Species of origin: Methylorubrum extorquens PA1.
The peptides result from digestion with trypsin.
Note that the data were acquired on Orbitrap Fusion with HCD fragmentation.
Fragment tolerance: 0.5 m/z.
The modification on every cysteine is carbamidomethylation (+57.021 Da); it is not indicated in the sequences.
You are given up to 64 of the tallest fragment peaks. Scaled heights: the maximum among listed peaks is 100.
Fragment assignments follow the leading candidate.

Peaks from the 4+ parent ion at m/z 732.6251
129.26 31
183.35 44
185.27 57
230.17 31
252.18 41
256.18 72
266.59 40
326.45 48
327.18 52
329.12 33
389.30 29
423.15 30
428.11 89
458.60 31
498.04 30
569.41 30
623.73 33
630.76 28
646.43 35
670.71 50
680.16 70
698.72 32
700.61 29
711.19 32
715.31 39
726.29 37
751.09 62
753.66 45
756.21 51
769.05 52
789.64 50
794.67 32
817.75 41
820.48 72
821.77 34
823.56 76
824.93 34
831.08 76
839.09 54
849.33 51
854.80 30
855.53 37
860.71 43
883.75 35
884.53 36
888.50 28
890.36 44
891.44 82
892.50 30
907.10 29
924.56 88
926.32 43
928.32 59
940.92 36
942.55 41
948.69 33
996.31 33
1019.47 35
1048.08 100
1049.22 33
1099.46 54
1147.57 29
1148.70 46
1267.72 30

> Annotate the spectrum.
389.30 y3 +LEK, 646.43 y5 +EQ, 820.48 y7 +SS, 891.44 y8 +A, 1019.47 y9 +Q, 1147.57 y11 +GA, 630.76 y12++ +I, 831.08 y16++, 888.50 y17++ +D, 256.18 b2 +RV, 569.41 b5 +EAI, 855.53 b8 +TQG, 942.55 b9 +S, 1267.72 b12 +PLD, 769.05 b15++ +PAT, 892.50 y8 isotope

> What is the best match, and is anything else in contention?
RVEAITQGSPLDPATMIGAQASSEQLEK
Confidence in the match: 99%

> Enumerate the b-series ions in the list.
b2, b5, b8, b9, b12 and b15.

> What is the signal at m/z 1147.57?
The ion at m/z 1147.57 is y11, corresponding to the last 11 residues (GAQASSEQLEK), charge 1+.

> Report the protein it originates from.
Aldehyde dehydrogenase (aldA, A0A1S1P1Q5), residues 325 to 352.